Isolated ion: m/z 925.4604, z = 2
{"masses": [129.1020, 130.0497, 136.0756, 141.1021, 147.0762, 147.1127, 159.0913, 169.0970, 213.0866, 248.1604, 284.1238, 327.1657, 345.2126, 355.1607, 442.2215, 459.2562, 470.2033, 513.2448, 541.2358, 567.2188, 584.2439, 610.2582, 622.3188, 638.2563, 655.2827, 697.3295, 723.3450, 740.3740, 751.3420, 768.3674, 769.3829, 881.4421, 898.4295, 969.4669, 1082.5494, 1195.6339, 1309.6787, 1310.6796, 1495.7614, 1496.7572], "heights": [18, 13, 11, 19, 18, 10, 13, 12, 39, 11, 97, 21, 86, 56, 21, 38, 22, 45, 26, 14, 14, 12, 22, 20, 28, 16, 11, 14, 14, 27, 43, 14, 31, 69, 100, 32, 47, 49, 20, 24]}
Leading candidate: APDAWNILAEFYNPTK (prob. 99%)
Elemental formula: C87H124N20O25; Cleavages seen: 14 of 15; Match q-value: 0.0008; Protein match: Bifunctional 3'-phosphoadenosine 5'-phosphosulfate synthase-like (LOC103517628, A0A3Q0JAI0); Residues the ladder does not order: A1-P2
Fragment annotation: {"y9": 1082.5494, "b3": 284.1238, "y3": 345.2126, "y8": 969.4669, "b4": 355.1607, "y11+i": 1310.6796, "y11": 1309.6787, "a5": 513.2448, "y6": 769.3829, "int PD": 213.0866, "y4": 459.2562, "y10": 1195.6339, "y7": 898.4295, "b6": 655.2827, "b7": 768.3674, "b5": 541.2358, "y12+i": 1496.7572, "int PDAW": 470.2033, "y5": 622.3188, "a4": 327.1657, "b6-NH3": 638.2563, "y12": 1495.7614, "a2": 141.1021, "y1-H2O": 129.1020, "int PDAWNI": 697.3295, "a7": 740.3740, "b7-NH3": 751.3420, "b8": 881.4421, "int PDAWN": 584.2439, "W immonium": 159.0913, "b2": 169.0970, "Y immonium": 136.0756, "y2": 248.1604, "y1": 147.1127}

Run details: Derived from Diaphorina citri. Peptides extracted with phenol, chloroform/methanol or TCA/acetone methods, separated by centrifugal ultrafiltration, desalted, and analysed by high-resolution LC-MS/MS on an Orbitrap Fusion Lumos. Enzyme: none (no digestion step). Spectrometer: Orbitrap Fusion Lumos.